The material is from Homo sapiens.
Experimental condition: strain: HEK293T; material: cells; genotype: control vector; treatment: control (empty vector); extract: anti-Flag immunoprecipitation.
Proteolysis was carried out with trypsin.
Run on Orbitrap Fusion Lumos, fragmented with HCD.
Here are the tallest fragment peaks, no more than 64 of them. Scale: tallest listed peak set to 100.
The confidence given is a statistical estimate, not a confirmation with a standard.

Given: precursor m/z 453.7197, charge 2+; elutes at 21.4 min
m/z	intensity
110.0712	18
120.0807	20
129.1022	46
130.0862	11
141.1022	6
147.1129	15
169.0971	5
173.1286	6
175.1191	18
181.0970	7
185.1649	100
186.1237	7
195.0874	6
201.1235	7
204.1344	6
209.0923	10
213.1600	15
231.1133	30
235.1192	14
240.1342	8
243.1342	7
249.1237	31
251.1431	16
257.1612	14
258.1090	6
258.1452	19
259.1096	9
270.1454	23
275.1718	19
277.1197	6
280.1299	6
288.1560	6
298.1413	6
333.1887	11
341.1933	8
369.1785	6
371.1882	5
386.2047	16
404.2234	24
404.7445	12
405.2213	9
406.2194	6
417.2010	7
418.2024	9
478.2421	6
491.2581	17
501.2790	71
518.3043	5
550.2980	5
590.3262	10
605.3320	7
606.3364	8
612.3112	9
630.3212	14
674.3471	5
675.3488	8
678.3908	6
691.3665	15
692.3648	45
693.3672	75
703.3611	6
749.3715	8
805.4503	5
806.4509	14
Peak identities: 175.12 y1; 333.19 y3; 404.22 y4; 501.28 y5; 251.14 y5++; 630.32 y6; 277.12 b2; 612.31 y6-H2O; 259.11 b2-H2O; 249.12 a2; 280.13 internal-EPA-H2O; 298.14 internal-EPA; 120.08 Imm-F
ID: EFEPASAR 99%
Mods: none
Formula: C39H59N11O14
Precursor error: +0.6 ppm
Intensity explained: 25%
Bond coverage: 5 of 7
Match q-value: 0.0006
Protein match: Ubiquitin carboxyl-terminal hydrolase 39 (USP39, Q53GS9)
Protein positions: 53-60
Protein's organism: Homo sapiens
Precursor neutral mass: 905.425 Da
Stretches of unproven order: E1-F2, S6-A7